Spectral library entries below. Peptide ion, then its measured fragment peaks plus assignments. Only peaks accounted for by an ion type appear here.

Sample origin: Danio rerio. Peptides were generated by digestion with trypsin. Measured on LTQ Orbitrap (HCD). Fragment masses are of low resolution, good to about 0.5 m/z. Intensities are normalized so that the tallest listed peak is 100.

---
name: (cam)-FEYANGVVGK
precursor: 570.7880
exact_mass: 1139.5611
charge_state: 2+
productMz: [129.2, 136.1, 147.2, 177.2, 204.2, 303.2, 306.2, 334.2, 402.3, 459.3, 497.1, 573.4, 627.3, 644.4, 739.3, 740.4, 789.4, 790.4, 807.4, 918.4, 936.5]
intensity: [5, 6, 4, 100, 16, 19, 51, 30, 3, 8, 6, 8, 2, 16, 5, 2, 1, 3, 47, 3, 14]
annotation: ["y1-18", "imm(Y)", "y1", "a1", "y2", "y3", "a2", "b2", "y4", "y5", "b3", "y6", "y7-17", "y7", "b6", "b6 13C", "y8-18", "y8-17", "y8", "y9-18", "y9"]
Estimated confidence: fairly high